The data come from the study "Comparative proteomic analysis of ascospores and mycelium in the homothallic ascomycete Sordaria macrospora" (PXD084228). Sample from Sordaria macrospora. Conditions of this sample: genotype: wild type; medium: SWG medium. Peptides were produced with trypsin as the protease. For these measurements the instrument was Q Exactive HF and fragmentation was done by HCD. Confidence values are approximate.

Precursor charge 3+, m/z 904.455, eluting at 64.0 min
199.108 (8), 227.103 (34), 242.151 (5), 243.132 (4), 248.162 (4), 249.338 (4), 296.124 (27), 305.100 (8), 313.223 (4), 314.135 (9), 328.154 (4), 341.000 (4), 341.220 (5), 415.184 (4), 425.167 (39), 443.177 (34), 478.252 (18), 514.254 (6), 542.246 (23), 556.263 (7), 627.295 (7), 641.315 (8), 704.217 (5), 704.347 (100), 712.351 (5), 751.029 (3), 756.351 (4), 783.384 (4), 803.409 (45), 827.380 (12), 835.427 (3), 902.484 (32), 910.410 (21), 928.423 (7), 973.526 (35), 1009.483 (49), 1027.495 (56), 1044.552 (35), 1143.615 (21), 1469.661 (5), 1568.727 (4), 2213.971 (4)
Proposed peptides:
1. APSELEAETVPESEVVAAVVPETETK | 98%
Modified residues: none
Matched intensity: 86%
Backbone bonds with an ion: 13 of 25
Protein: Uncharacterized protein (SMACR_08204, A0A8S8ZES2)
Order taken from the database: A1-E6, A7-E8, P11-E14, P21-E22, T23-E24, T25-K26
Matched peaks:
| m/z | ion |
|---|---|
| 199.108 | internal PE-CO |
| 227.103 | internal PE |
| 242.151 | internal VAA |
| 243.132 | internal EL |
| 248.162 | y2 |
| 296.124 | internal PSE-H2O |
| 314.135 | internal PSE |
| 341.220 | internal VVAA |
| 443.177 | internal PESE |
| 478.252 | y4 |
| 542.246 | internal PESEV |
| 556.263 | internal PSELE |
| 627.295 | b6 |
| 641.315 | internal PESEVV |
| 704.347 | y6 |
| 803.409 | y7 |
| 827.380 | b8 |
| 902.484 | y8 |
| 910.410 | b9-H2O |
| 928.423 | b9 |
| 973.526 | y9 |
| 1009.483 | b10-H2O |
| 1027.495 | b10 |
| 1044.552 | y10 |
| 1143.615 | y11 |
| 1469.661 | b14 |
| 1568.727 | b15 |